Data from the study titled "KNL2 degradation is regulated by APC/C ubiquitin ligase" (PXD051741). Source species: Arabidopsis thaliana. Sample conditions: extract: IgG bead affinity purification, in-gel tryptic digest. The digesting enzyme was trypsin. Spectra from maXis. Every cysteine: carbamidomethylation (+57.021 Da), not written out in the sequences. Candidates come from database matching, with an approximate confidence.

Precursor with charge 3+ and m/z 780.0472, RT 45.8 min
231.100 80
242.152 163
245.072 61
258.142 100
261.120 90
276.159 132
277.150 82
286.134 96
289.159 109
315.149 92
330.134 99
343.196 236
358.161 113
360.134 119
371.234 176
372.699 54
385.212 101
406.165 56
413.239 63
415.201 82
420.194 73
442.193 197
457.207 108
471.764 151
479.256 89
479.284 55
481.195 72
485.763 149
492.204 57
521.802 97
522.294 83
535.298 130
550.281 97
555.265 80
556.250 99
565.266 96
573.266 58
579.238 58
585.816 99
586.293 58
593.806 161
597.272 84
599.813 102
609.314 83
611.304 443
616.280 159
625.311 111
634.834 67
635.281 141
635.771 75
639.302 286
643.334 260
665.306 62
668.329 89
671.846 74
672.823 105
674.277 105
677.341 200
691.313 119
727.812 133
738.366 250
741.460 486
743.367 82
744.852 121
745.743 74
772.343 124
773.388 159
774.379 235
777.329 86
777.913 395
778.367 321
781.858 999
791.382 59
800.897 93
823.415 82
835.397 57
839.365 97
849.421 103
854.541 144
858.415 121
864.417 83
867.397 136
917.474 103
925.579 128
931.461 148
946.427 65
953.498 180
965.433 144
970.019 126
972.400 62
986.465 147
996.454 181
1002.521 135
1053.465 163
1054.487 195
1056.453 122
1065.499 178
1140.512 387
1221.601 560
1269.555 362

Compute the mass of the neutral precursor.
2337.120 Da, found by subtracting 1.00728 from the m/z and multiplying the difference by 3.

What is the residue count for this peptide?
20 residues.

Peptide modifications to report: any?
No, there is none to report.

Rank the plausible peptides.
1) KENKIDELVESGEEVSEFEK: near certain, 99%

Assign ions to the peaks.
258.142: b2
276.159: y2
358.161: internal IDE
485.763: b8^2
535.298: b9^2
599.813: b10^2
634.834: b11-NH3^2
635.281: y11^2
639.302: y5
643.334: b11^2
671.846: b12^2
738.366: y6
774.379: parent-NH3^3
800.897: b14^2
867.397: y7
953.498: b8-NH3
996.454: y8
1053.465: y9
1140.512: y10
1269.555: y11

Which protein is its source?
Patellin-1 (PATL1, Q56WK6), residues 285 to 304 (shared; other genes: 3).